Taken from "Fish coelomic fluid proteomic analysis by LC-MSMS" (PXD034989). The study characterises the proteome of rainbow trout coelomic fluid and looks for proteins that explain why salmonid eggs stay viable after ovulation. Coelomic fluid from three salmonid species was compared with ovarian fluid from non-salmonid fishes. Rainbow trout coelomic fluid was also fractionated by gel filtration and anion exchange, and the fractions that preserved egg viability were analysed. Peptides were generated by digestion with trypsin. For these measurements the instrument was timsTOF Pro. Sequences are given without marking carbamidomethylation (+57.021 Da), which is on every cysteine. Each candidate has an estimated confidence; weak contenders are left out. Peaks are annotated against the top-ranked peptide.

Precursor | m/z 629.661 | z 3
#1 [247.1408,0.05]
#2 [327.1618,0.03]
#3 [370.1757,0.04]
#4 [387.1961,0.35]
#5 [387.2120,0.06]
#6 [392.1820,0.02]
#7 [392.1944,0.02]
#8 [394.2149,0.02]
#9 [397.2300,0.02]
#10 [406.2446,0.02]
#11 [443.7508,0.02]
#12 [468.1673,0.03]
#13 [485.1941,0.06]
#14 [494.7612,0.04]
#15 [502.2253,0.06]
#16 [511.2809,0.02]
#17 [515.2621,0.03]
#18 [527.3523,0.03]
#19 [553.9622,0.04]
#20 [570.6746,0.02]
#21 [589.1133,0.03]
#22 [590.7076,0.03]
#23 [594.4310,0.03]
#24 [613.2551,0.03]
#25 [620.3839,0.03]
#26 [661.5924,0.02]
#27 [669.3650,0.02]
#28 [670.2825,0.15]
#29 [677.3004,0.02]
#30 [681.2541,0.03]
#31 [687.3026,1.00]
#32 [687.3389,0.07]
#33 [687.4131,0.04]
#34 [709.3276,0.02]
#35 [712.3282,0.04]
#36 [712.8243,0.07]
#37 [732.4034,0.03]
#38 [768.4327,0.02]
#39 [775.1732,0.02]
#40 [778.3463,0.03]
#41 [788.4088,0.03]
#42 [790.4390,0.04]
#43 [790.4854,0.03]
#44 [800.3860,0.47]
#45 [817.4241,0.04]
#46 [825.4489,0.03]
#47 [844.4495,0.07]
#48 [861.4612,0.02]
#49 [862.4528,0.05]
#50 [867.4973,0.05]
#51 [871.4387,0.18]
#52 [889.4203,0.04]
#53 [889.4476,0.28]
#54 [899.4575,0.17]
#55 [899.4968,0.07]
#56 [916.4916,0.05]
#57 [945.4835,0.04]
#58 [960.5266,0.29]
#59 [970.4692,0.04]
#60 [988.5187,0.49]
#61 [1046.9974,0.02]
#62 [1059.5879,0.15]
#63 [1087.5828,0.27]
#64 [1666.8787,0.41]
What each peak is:
- 387.1961: y3
- 502.2253: y4
- 687.3026: y6
- 800.3860: y7
- 899.4575: y8
- 1666.8787: y16
- 788.4088: b8
- 889.4476: b9
- 988.5187: b10
- 494.7612: b10++
- 1087.5828: b11
- 370.1757: y3-NH3
- 485.1941: y4-NH3
- 613.2551: y5-NH3
- 670.2825: y6-NH3
- 392.1820: y7-NH3++
- 871.4387: b9-H2O
- 960.5266: a10
- 1059.5879: a11
Top candidate: GYSIRPGGTVVLGQDPDR 0.98
Chemical formula: C81H131N25O27; Share of listed intensity explained: 74%; Cleavages seen: 8 of 17; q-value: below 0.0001; Protein: Pentraxin family member (LOC113042068, A0A0H4FPB4); Precursor neutral mass: 1885.961 Da; Residues the ladder does not order: G1-Y2, S3-G8, G13-Q14, P16-R18